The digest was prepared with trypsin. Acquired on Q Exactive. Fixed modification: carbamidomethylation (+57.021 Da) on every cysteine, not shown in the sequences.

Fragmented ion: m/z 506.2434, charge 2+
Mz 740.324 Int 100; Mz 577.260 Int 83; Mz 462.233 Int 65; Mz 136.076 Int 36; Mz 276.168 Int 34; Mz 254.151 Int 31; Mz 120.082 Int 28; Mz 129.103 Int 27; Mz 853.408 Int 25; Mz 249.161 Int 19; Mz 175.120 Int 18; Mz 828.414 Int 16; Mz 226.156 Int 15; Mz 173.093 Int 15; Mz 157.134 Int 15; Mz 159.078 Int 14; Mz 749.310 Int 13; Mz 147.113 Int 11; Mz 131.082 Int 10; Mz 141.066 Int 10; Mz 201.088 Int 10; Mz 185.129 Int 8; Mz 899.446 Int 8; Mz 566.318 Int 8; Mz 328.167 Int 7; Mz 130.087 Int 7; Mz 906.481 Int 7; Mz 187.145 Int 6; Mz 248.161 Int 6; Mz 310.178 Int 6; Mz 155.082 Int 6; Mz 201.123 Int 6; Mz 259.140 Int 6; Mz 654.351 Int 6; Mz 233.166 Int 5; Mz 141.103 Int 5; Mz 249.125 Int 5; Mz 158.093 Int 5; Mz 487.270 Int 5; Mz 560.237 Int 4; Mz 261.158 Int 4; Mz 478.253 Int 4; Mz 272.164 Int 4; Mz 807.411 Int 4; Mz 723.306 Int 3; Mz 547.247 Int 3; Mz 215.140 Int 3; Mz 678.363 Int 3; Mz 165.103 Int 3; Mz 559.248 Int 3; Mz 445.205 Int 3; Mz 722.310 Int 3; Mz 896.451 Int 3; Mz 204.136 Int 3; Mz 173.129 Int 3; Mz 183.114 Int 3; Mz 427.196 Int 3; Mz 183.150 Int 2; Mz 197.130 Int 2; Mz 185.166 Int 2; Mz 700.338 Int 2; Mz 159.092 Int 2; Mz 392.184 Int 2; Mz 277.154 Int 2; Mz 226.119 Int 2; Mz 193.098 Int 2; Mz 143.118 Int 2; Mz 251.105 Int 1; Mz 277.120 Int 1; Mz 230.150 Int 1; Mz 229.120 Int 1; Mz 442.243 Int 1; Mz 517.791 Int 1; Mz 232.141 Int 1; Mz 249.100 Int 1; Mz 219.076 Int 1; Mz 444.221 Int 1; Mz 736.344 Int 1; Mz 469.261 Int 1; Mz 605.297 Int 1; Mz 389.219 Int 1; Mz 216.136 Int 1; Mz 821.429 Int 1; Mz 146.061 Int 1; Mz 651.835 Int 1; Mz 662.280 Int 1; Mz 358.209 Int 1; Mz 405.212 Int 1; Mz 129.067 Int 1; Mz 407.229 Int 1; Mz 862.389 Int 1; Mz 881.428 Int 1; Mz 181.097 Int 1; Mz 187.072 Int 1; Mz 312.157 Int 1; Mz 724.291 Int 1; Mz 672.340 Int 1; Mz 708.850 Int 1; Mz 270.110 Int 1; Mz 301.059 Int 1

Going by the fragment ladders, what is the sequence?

The precursor appears at m/z 506.2434 with charge 2+; its neutral mass is 1010.472 Da.

y series | from C-terminus | start H2O + H+ (19.018):
y1 175.120: +156.102 = R
y2 276.168: +101.048 = T
y3 405.212: +129.044 = E
y4 462.233: +57.021 = G
y5 577.260: +115.027 = D
y6 740.324: +163.064 = Y
y7 853.408: +113.084 = L/I
MH+ - last y ion: 158.07 = a gap that may be A + S, or G + T (this step gives no order)

In the b series, reading runs from the N-terminus and begins at a proton (1.007):
b2 159.078: +158.071 = a gap that may be A + S, or G + T (this step gives no order)
b3 272.164: +113.086 = L/I

The steps fix <gap 158.071>LYDGETR, where a mass stands for residues that they leave open. Read L as L or I.

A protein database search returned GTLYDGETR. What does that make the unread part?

GT accounts for the 158.071 gap (calc. 158.069).
Calculated mass 1010.467 Da; observed 1010.472 Da.

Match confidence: 99%
Annotation: 131.082 a2; 136.076 immonium Y; 141.066 b2-18; 158.093 y1-17; 159.078 b2; 175.120 y1; 187.072 internal GE; 187.145 internal TL-28; 197.130 internal TL-18; 215.140 internal TL; 249.161 internal LY-28; 254.151 b3-18; 259.140 y2-17; 272.164 b3; 276.168 y2; 277.154 internal LY; 392.184 internal LYD; 405.212 y3; 444.221 y4-18; 445.205 y4-17; 462.233 y4; 559.248 y5-18; 560.237 y5-17; 577.260 y5; 722.310 y6-18; 740.324 y6; 853.408 y7